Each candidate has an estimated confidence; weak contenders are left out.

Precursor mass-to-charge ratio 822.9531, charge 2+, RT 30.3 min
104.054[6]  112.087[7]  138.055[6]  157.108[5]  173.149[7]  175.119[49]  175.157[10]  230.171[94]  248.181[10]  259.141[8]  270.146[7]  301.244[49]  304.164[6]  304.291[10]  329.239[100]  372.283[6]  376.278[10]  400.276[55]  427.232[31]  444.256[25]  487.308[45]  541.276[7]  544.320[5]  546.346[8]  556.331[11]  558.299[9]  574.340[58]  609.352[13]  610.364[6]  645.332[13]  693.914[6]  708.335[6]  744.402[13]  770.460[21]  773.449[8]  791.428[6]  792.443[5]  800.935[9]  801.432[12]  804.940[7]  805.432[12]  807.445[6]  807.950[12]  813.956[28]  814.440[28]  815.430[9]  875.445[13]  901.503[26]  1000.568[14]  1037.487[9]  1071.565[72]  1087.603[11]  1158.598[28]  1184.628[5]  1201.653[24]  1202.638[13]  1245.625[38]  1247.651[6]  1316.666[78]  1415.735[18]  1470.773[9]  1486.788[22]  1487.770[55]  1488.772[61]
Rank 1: [TMT6plex]-VASSPVMVSNPATR
P(correct): 99%
Other candidates: nothing close
Modifications: a TMT 6/10/11-plex tag on the N-terminus
Theoretical neutral mass: 1643.8868 Da
Explained intensity: 71%
Backbone bonds with an ion: 10 of 13
Protein match: Host cell factor 1 (Hcfc1, D3ZN95)
Position in protein: 595-608
Precursor neutral mass: 1643.892 Da
Residues whose order the peaks leave open: P5-V6, P11-T13
Peak identities:
ion	m/z
immonium M	104.054
immonium R-NH3	112.087
y1-H2O	157.108
y1	175.119
cleaved tag	230.171
y2-NH3	259.141
internal-PAT	270.146
a1	301.244
b1	329.239
a2	372.283
b2	400.276
y4-NH3	427.232
y4	444.256
b3	487.308
y5-NH3	541.276
a4	546.346
b4-H2O	556.331
y5	558.299
b4	574.340
y6	645.332
y7	744.402
b6	770.460
precursor-NH3^2	814.440
y8	875.445
b7	901.503
b8	1000.568
y10	1071.565
b9	1087.603
y11	1158.598
b10-NH3	1184.628
b10	1201.653
y12	1245.625
y13	1316.666
b13	1470.773

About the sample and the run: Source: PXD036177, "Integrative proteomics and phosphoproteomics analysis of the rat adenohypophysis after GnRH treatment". The sample was sourced from Rattus norvegicus. Sample conditions: material: adenohypophysis; multiplexed conditions: negative control and GnRH (gonadorelin) treated. The protease here was trypsin. Measured on Q Exactive HF (HCD).